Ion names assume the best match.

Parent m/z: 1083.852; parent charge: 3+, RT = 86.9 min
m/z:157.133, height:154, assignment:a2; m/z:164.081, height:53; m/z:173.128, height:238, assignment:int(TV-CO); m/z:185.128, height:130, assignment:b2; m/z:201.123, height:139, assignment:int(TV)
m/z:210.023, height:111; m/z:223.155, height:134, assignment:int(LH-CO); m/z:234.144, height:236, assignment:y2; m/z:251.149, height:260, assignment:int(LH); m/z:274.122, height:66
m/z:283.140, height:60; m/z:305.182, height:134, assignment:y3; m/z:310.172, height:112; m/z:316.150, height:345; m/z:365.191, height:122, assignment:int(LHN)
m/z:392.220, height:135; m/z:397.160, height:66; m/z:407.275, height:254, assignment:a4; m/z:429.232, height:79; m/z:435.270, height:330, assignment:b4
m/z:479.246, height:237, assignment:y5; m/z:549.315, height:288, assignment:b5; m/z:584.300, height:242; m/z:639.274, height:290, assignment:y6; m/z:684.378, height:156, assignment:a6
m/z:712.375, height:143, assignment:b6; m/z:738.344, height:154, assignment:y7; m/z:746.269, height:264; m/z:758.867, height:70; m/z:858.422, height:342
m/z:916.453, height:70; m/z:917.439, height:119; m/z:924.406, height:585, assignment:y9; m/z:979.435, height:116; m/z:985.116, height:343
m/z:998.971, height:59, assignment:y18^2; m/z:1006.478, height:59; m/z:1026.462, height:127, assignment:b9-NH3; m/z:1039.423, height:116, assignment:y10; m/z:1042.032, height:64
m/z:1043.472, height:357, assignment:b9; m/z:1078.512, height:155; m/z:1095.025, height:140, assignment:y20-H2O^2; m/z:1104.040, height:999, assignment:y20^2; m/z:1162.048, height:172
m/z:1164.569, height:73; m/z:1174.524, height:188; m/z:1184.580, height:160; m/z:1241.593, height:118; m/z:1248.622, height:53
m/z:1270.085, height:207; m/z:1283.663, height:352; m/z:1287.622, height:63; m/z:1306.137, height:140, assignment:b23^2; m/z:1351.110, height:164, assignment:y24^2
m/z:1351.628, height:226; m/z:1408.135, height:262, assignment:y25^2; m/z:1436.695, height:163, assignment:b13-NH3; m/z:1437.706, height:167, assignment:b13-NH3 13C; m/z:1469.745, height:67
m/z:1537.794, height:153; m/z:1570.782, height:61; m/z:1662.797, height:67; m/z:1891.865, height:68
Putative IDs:
1. AILHNYSEDPITVRVELMEN[+0.9840]GEVC[+57.0215]SSASK, strong, 95%
PTMs: deamidation on N20 and carbamidomethylation on C24
Explained intensity: 58%
Bond coverage: 13 of 28
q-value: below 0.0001
Measured neutral mass: 3248.534 Da

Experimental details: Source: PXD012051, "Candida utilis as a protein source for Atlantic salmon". Organism of origin: Salmo salar. Experimental condition: material: blood plasma. Protein cleavage by trypsin. Instrument used: Q Exactive.